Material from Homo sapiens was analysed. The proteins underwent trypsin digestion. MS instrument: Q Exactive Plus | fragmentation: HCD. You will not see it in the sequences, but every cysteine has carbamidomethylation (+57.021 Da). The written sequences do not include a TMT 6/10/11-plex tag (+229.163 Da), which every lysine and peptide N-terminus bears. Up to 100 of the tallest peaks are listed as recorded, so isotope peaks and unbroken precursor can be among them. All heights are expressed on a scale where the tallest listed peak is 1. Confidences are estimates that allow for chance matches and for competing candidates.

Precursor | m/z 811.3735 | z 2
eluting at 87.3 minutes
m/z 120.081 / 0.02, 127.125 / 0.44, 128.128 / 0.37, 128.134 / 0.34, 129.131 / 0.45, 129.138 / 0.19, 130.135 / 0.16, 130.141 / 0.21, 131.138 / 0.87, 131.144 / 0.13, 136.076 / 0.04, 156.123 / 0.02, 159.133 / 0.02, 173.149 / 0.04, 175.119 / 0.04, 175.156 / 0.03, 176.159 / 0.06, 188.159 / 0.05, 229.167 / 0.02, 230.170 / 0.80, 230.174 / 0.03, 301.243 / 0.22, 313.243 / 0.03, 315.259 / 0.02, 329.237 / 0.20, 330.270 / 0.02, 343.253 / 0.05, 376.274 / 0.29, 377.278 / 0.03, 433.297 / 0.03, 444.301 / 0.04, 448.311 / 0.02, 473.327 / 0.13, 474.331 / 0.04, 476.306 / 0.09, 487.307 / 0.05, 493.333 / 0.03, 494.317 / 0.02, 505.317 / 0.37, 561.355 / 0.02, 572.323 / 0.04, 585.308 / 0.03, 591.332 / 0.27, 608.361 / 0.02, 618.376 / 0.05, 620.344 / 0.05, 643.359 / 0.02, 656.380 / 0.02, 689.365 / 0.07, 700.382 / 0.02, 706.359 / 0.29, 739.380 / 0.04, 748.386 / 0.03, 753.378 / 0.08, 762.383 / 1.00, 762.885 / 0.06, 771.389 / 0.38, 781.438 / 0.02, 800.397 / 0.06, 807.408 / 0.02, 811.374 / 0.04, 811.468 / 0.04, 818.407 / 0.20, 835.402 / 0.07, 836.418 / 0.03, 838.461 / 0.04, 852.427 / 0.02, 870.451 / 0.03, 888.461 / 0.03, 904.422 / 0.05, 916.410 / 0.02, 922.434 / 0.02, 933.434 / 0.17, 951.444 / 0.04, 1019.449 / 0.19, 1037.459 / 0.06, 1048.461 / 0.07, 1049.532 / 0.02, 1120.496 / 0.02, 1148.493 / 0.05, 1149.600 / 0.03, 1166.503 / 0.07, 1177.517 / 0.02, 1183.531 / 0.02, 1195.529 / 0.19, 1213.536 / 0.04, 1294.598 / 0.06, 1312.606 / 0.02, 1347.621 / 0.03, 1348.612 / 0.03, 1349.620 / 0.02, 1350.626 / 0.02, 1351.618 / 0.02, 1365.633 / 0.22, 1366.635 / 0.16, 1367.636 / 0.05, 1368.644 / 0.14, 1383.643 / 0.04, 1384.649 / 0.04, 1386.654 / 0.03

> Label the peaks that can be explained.
762.383 -> prec-H3PO4^2; 131.138 -> tag reporter; 230.170 -> intact tag; 129.131 -> tag reporter; 127.125 -> tag reporter; 128.128 -> tag reporter; 505.317 -> y2; 128.134 -> tag reporter; 706.359 -> b4; 376.274 -> y1; 591.332 -> b3; 301.243 -> a1; 130.141 -> tag reporter; 329.237 -> b1; 818.407 -> y5-H3PO4; 1019.449 -> b7-H3PO4; 1195.529 -> y8-H3PO4; 129.138 -> tag reporter; 933.434 -> y6-H3PO4; 130.135 -> tag reporter; 131.144 -> tag reporter; 476.306 -> b2; 1048.461 -> y7-H3PO4; 835.402 -> b5; 689.365 -> y4-H3PO4; 762.885 -> prec-H3PO4^2 iso1; 904.422 -> b6-H3PO4; 620.344 -> y3; 487.307 -> y2-H2O; 1148.493 -> b8-H3PO4; 811.374 -> prec^2; 377.278 -> y1 iso1; 807.408 -> a5; 120.081 -> immonium F; 448.311 -> a2

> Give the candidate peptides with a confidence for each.
  VFDDES[Phospho]DEK, near certain
Probably mixed in: IGGDAGTSLNSNDYGYGGQK (3+, m/z 811.41): 561.355 -> y3; 572.323 -> b4; 618.376 -> y4; 643.359 -> b5; 700.382 -> b6; 781.438 -> y5; 838.461 -> y6; 888.461 -> b8